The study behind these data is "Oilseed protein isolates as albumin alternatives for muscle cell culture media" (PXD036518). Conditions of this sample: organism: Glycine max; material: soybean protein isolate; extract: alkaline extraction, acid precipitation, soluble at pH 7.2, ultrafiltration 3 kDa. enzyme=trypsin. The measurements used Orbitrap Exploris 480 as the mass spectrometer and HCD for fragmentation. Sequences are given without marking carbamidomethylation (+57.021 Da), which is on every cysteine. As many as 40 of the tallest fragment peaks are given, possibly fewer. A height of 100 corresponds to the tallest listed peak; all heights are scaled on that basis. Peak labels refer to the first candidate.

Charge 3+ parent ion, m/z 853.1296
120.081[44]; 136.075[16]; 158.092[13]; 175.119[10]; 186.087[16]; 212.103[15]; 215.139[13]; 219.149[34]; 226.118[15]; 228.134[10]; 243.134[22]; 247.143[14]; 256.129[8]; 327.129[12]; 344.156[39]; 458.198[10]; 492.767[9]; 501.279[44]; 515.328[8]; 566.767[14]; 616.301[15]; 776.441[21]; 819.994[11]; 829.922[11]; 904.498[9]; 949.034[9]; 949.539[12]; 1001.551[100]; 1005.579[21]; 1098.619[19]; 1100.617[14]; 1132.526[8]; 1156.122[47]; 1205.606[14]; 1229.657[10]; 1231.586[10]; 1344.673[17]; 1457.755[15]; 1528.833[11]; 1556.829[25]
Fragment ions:
y1+	175.12
y5+	515.33
y7+	776.44
y8+	904.50
y9+	1001.55
y9++	501.28
y10+	1100.62
y15++	819.99
y17++	949.03
y18++	1005.58
y21++	1156.12
y22++	1229.66
b2+	247.14
b10+	1132.53
b10++	566.77
b11+	1231.59
b11++	616.30
b12+	1344.67
b13+	1457.76
b14+	1556.83
y1-NH3+	158.09
y9-NH3++	492.77
b3-H2O+	344.16
a2+	219.15
a14+	1528.83
internal EL-CO	215.14
internal PQ	226.12
internal EL	243.13
immonium F	120.08
y17++ 13C	949.54
Candidate sequences: {"VFDGELQ[Deamidated]EGRVLIVPQNFVVAAR": "very likely, 95%"}
Modified residues: deamidation on Q7
Calculated mass: 2556.3700 Da
Error: -1.2 ppm
Cleavages seen: 14 of 22
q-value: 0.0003
Source protein: Glycinin G1 (GY1, P04776)
Residues: 401-423
Neutral mass: 2556.367 Da